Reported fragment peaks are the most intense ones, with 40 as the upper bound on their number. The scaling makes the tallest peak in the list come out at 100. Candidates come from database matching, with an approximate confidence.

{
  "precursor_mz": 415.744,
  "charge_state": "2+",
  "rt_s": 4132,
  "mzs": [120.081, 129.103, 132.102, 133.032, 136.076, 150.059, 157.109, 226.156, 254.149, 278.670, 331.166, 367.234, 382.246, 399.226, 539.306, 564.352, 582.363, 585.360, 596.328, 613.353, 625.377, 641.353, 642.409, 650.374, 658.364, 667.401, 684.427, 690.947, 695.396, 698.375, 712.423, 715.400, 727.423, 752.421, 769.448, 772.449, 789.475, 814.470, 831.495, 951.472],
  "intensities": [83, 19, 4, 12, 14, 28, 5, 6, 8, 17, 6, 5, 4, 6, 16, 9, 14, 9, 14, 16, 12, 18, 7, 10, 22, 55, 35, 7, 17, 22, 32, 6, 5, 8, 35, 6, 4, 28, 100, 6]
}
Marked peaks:
- y1, 150.059
- b2, 226.156
- b4, 382.246
- b6, 582.363
- b6-H2O, 564.352
Call: KPGVISVM (prob. 90%)
Modifications: none
Chemical formula: C37H67N9O10S
Calculated mass: 829.4732 Da
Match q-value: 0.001
From protein: Collagen alpha-3(VI) chain (COL6A3, P12111)
Protein's organism: Homo sapiens
Measured neutral mass: 829.473 Da

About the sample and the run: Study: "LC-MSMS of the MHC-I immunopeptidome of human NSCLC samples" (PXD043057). Organism(s): Homo sapiens. Sample details: material: lung tumor tissue; clinical group: non-small cell lung carcinoma; extract: MHC class I immunoprecipitation (W6/32), eluted peptides. Protease treatment was omitted before the peptides were measured. Measured on orbitrap.